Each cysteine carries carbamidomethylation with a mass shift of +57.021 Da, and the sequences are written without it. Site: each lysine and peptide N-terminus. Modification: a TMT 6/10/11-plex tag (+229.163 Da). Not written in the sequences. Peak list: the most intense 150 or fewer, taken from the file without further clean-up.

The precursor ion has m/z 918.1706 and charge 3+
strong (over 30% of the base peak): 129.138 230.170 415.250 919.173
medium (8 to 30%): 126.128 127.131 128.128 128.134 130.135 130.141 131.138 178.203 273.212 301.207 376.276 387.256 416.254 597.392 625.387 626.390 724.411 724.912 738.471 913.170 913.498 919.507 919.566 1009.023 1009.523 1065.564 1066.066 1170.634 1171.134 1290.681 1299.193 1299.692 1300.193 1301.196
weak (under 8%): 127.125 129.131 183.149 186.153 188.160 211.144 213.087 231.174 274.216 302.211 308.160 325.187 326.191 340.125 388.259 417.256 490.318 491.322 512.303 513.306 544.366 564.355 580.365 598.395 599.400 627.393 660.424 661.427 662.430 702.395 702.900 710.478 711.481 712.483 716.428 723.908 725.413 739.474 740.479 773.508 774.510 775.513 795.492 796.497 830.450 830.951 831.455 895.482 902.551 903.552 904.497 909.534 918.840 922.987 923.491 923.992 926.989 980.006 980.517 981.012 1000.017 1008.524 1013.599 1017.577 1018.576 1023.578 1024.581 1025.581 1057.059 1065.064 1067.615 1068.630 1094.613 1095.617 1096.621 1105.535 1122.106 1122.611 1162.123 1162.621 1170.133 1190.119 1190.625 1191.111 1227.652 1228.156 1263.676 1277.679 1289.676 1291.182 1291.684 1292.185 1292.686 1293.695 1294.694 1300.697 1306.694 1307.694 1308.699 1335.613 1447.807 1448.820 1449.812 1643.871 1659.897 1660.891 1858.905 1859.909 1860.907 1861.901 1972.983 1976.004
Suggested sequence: ANPIIGNGGAPDTTARDELGLNK
Certainty: firm
Modified residues: only the fixed ones; Precursor mass error: -0.8 ppm; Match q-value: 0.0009; Protein: Carbamoyl-phosphate synthase [ammonia], mitochondrial (Cps1, Q8C196); Protein positions: 97-119; Protein's organism: Mus musculus; Precursor neutral mass: 2751.490 Da
Assigned peaks: 376.276 y1 +K | 490.318 y2 +N | 660.424 y4 +GL | 773.508 y5 +L | 387.256 y5++ | 902.551 y6 +E | 1017.577 y7 +D | 723.908 y11++ | 301.207 b1 +A | 415.250 b2 +N | 512.303 b3 +P | 625.387 b4 +I | 738.471 b5 +I | 795.492 b6 +G | 909.534 b7 +N | 1023.578 b9 +GG | 1094.613 b10 +A | 1306.694 b12 +PD | 1289.676 b12-NH3 | 273.212 a1 | 597.392 a4 | 710.478 a5 | 325.187 internal NPI | 230.170 cleaved tag | 126.128 reporter ion | 127.125 reporter ion | 127.131 reporter ion | 128.128 reporter ion | 128.134 reporter ion | 129.131 reporter ion | 129.138 reporter ion | 130.135 reporter ion | 130.141 reporter ion | 131.138 reporter ion | 231.174 cleaved tag 13C | 274.216 a1 13C | 302.211 b1 13C | 416.254 b2 13C | 417.256 b2 13C2 | 491.322 y2 13C | 598.395 a4 13C | 599.400 a4 13C2 | 626.390 b4 13C | 627.393 b4 13C2 | 661.427 y4 13C | 662.430 y4 13C2 | 739.474 b5 13C | 740.479 b5 13C2 | 774.510 y5 13C | 775.513 y5 13C2

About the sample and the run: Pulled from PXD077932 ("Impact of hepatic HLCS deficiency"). The sample was sourced from Mus musculus. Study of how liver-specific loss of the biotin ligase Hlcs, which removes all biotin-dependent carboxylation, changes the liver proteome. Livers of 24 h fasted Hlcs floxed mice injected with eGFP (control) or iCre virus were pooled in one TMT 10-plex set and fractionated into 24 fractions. Conditions of this sample: run type: fraction series; material: liver; genotype: Hlcs floxed; time: 24 h fasted; tmt mix: eGFP-injected control and iCre-injected Hlcs liver knockout; fraction: 3. The proteins had been digested by trypsin. Fragment spectra were generated by HCD and measured on Orbitrap Fusion Lumos.